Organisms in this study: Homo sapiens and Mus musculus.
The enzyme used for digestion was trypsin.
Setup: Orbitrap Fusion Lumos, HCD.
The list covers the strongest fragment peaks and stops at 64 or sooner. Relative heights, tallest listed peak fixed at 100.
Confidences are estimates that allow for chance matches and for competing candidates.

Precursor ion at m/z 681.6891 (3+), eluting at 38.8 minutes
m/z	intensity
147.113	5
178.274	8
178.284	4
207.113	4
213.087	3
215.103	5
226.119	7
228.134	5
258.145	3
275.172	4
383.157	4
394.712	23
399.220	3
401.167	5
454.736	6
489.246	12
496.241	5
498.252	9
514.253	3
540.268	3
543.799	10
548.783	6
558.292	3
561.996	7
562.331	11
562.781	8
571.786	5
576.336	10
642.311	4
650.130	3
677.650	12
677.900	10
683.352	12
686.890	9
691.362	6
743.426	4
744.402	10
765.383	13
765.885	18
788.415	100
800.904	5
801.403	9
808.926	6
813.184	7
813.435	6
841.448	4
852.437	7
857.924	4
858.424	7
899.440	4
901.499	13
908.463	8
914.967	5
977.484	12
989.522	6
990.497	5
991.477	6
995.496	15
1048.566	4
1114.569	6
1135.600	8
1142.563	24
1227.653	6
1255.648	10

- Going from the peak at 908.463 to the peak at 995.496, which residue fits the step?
  Gap of 87.033 observed, consistent with residue mass 87.032 for serine (S).

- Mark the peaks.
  [(147.113, "y1 +K"), (275.172, "y2 +Q"), (576.336, "y5 +STI"), (691.362, "y6 +D"), (788.415, "y7 +P"), (394.712, "y7 2+"), (901.499, "y8 +L"), (1048.566, "y9 +F"), (1135.600, "y10 +S"), (683.352, "b5"), (908.463, "b7 +PQ"), (454.736, "b7 2+"), (995.496, "b8 +S"), (498.252, "b8 2+"), (1142.563, "b9 +F"), (571.786, "b9 2+"), (1255.648, "b10 +L"), (258.145, "y2-NH3"), (977.484, "b8-H2O"), (489.246, "b8-H2O 2+"), (562.781, "b9-H2O 2+"), (1114.569, "a9"), (1227.653, "a10"), (213.087, "int(PD)"), (226.119, "int(PQ)"), (401.167, "int(PDST)"), (514.253, "int(PDSTI)"), (642.311, "int(PDSTIQ)")]

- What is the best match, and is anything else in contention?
  LYRYSPQSFLPDSTIQK (almost certain, 99%)

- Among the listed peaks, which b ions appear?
  b5, b7, b8, b9 and b10.

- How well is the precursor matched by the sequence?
  theoretical_mz=681.6897; error=-0.9 ppm.